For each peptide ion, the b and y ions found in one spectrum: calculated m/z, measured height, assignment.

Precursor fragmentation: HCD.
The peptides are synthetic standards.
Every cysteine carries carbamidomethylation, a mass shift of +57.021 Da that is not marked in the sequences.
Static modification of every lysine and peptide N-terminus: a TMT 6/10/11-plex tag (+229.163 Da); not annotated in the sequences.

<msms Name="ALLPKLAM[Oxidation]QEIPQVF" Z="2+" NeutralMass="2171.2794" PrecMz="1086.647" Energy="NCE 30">
<MZ>166.086 301.207 393.213 414.291 490.266 527.375 583.407 603.350 656.925 720.954 785.476 842.018 890.544 954.573 981.686 1004.107 1094.770 1165.807 1312.843 1440.901 1569.944 1645.918 1683.028</MZ>
<height>1 5 3 10 56 21 5 4 3 5 64 100 2 23 4 11 6 5 2 2 10 2 15</height>
<ion>"y1" "b1" "y3" "b2" "y4" "b3" "b7²⁺" "y5" "b8²⁺" "b9²⁺" "b10²⁺" "b11²⁺" "b12²⁺" "b13²⁺" "b5" "b14²⁺" "b6" "b7" "b8" "b9" "b10" "y12" "b11"</ion>
</msms>

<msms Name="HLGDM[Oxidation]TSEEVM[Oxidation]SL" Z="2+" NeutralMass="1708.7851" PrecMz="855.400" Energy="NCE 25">
<MZ>219.134 366.169 367.229 450.726 465.238 480.313 494.242 558.763 594.280 623.285 652.362 672.819 723.323 746.336 789.852 799.397 810.355 900.445 987.477 1116.519 1245.562 1344.630</MZ>
<height>4 35 5 2 8 5 2 13 1 100 9 64 5 58 16 6 1 6 6 11 20 24</height>
<ion>"y2" "y3" "b1" "b6²⁺" "y4" "b2" "b7²⁺" "b8²⁺" "y5" "b9²⁺" "b4" "b10²⁺" "y6" "b11²⁺" "b12²⁺" "b5" "y7" "b6" "b7" "b8" "b9" "b10"</ion>
</msms>

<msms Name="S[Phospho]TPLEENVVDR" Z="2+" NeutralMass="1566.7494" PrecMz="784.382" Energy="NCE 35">
<MZ>175.119 290.146 389.214 397.169 488.283 498.216 535.777 586.301 595.269 602.326 708.353 731.368 837.396 860.411 966.438 973.495 1070.548 1080.481 1171.595 1179.550 1278.618</MZ>
<height>100 8 7 21 6 4 3 1 1 23 7 18 8 9 4 5 43 5 14 2 2</height>
<ion>"y1" "y2" "y3" "b1" "y4" "b2" "y9²⁺" "y10²⁺" "b3" "y5" "b4" "y6" "b5" "y7" "b6" "y8" "y9" "b7" "y10" "b8" "b9"</ion>
</msms>

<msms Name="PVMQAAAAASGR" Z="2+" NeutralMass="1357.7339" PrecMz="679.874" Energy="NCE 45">
<MZ>175.119 232.140 319.172 327.223 390.210 426.291 461.247 532.284 557.332 603.321 674.358 685.390 756.428 802.417 827.465 898.502 933.457 969.539 1032.526</MZ>
<height>89 22 17 10 21 100 21 17 69 26 27 73 63 16 40 24 25 6 10</height>
<ion>"y1" "y2" "y3" "b1" "y4" "b2" "y5" "y6" "b3" "y7" "y8" "b4" "b5" "y9" "b6" "b7" "y10" "b8" "y11"</ion>
</msms>

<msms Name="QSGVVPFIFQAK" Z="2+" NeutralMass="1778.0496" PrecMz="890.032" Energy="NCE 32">
<MZ>358.229 376.276 445.261 447.313 502.282 540.326 575.371 589.860 601.351 700.419 722.440 797.472 835.524 944.540 982.592 1057.624 1079.645 1178.714 1204.693 1277.782 1332.751 1334.803 1403.788 1421.835</MZ>
<height>34 28 14 26 18 3 19 1 71 100 27 2 9 11 3 9 70 14 4 2 4 5 3 10</height>
<ion>"b1" "y1" "b2" "y2" "b3" "y7²⁺" "y3" "y8²⁺" "b4" "b5" "y4" "b6" "y5" "b7" "y6" "b8" "y7" "y8" "b9" "y9" "b10" "y10" "b11" "y11"</ion>
</msms>

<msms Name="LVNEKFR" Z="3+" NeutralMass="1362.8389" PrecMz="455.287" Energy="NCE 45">
<MZ>175.119 322.187 340.226 343.254 404.748 442.323 461.769 511.303 521.837 556.366 595.371 679.445 685.408 808.488 922.531 1021.599</MZ>
<height>84 16 6 100 2 49 4 6 5 37 5 2 21 2 9 6</height>
<ion>"y1" "y2" "y3²⁺" "b1" "y4²⁺" "b2" "y5²⁺" "y6²⁺" "b5²⁺" "b3" "b6²⁺" "y3" "b4" "y4" "y5" "y6"</ion>
</msms>

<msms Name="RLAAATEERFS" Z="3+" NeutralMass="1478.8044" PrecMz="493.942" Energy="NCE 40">
<MZ>106.050 193.639 250.181 253.118 285.700 321.218 356.737 384.680 386.271 407.261 409.219 471.782 499.355 536.303 538.262 570.393 614.354 641.430 667.305 712.467 768.352 813.514 839.389 910.427 942.557 981.464 1071.600 1094.548</MZ>
<height>11 48 8 17 20 19 24 2 9 39 29 100 4 66 74 7 1 11 43 7 44 5 28 14 6 7 4 7</height>
<ion>"y1" "b1²⁺" "b2²⁺" "y2" "b3²⁺" "b4²⁺" "b5²⁺" "y6²⁺" "b1" "b6²⁺" "y3" "b7²⁺" "b2" "b8²⁺" "y4" "b3" "b9²⁺" "b4" "y5" "b5" "y6" "b6" "y7" "y8" "b7" "y9" "b8" "y10"</ion>
</msms>